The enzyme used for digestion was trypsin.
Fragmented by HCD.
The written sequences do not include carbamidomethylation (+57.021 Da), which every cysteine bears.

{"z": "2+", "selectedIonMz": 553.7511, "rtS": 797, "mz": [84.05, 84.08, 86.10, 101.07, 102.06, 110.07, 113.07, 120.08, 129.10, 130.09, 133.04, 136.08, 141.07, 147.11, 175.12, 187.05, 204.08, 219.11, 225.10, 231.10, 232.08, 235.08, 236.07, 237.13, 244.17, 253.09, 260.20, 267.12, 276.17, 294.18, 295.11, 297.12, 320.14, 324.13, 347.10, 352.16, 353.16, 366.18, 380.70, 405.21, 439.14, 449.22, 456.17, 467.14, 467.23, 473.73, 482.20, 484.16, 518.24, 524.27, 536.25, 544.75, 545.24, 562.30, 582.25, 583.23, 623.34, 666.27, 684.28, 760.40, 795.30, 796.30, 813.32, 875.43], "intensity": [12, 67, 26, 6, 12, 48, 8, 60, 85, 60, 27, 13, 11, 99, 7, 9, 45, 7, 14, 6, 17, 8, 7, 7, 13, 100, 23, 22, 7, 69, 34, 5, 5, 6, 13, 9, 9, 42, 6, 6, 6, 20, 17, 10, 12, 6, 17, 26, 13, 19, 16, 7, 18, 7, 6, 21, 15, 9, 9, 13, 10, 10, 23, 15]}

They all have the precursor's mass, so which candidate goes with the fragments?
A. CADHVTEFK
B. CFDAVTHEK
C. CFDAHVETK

Option: A; peptide: CADHVTEFK. Ion matches (b and y): 14 for A, 2 for B and 2 for C.

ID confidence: 0.99
Identified fragments: 84.05 [immonium E-18], 84.08 [immonium K-17], 102.06 [immonium E], 110.07 [immonium H], 120.08 [immonium F], 129.10 [y1-18], 130.09 [y1-17], 133.04 [a1], 147.11 [y1], 204.08 [a2], 225.10 [internal DH-28], 231.10 [internal TE], 232.08 [b2], 237.13 [internal HV], 253.09 [internal DH], 276.17 [y2-18], 294.18 [y2], 324.13 [internal ADH], 347.10 [b3], 352.16 [internal DHV], 380.70 [y6^2+], 405.21 [y3-18], 456.17 [a4], 467.23 [internal HVTE], 473.73 [y8^2+], 484.16 [b4], 524.27 [y4], 544.75 [precursor-18^2+], 583.23 [b5], 623.34 [y5], 666.27 [b6-18], 684.28 [b6], 760.40 [y6], 795.30 [b7-18], 813.32 [b7], 875.43 [y7]